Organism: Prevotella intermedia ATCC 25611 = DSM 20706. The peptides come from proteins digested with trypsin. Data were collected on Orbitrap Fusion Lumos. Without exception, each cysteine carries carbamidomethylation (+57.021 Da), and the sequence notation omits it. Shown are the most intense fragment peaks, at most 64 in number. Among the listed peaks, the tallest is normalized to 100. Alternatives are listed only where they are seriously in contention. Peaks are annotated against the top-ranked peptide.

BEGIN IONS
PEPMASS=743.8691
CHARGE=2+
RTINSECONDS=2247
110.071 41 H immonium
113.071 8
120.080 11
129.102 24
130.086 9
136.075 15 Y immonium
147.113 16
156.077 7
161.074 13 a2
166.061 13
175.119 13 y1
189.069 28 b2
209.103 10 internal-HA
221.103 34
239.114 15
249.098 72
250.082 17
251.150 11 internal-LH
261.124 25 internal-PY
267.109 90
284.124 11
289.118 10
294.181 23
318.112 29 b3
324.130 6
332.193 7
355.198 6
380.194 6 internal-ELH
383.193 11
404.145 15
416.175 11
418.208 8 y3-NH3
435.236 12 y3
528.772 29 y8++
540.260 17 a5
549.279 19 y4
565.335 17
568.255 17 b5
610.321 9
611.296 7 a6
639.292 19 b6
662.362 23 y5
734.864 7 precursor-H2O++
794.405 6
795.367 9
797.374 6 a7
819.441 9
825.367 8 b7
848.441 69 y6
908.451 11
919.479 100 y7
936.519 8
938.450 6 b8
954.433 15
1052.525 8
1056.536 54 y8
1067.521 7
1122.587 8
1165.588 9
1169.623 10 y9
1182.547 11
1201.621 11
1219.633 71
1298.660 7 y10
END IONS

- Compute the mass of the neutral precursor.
  1485.724 Da, the result of (m/z minus 1.00728) times 2.

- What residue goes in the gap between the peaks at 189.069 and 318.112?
  Here the gap is 129.043, a match for glutamate (E) with its residue mass of 129.043.

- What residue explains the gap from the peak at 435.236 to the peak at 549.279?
  Gap: 114.043 | Match: asparagine (N) | Residue mass: 114.043

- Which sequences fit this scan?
  GMELHAWINPYR (secure)

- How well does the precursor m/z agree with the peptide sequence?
  The theoretical m/z is 743.8666, which gives an error of +3.3 ppm.